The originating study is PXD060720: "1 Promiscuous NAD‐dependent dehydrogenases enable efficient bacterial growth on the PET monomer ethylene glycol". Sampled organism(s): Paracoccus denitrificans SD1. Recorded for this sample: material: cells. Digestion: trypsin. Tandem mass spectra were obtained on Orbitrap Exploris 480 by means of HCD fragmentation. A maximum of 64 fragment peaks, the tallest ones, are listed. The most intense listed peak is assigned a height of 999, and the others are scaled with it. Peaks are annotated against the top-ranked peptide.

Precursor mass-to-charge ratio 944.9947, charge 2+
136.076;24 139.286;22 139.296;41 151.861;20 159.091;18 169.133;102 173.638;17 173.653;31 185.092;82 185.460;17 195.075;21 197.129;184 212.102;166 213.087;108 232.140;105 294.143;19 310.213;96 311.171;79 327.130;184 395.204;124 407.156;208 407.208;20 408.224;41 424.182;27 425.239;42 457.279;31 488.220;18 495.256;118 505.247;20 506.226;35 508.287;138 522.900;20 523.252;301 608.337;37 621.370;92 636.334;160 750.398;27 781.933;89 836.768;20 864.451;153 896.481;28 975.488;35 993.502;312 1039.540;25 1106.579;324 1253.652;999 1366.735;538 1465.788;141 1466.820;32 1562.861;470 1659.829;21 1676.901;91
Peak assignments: 232.140: y2, 395.204: y3, 508.287: y4, 621.370: y5, 864.451: y7, 993.502: y8, 1106.579: y9, 1253.652: y10, 1366.735: y11, 1465.788: y12, 1562.861: y13, 781.933: y13^2, 1676.901: y14, 213.087: b2, 327.130: b3, 424.182: b4, 523.252: b5, 636.334: b6, 896.481: b8, 975.488: y8-H2O, 195.075: b2-H2O, 407.156: b4-NH3, 506.226: b5-NH3, 185.092: a2, 495.256: a5, 608.337: a6, 169.133: int PV-CO, 197.129: int PV, 212.102: int PN, 310.213: int PVI, 311.171: int NPV, 408.224: int PNPV, 457.279: int PVIF, 136.076: imm(Y)
Proposed peptide: DPNPVIFLENEILYGR
Confidence: 0.99
Modifications: none
Molecular formula: C87H133N21O26
Matched intensity: 93%
Bonds covered: 12 of 15
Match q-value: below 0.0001
Source protein: Pyruvate dehydrogenase E1 component subunit beta (Pden_3891, A1B8W3)
Position in protein: 294-309
Taxon: Paracoccus denitrificans
Observed mass: 1887.975 Da
Order not shown by the fragments: D1-P2, N10-E11, G15-R16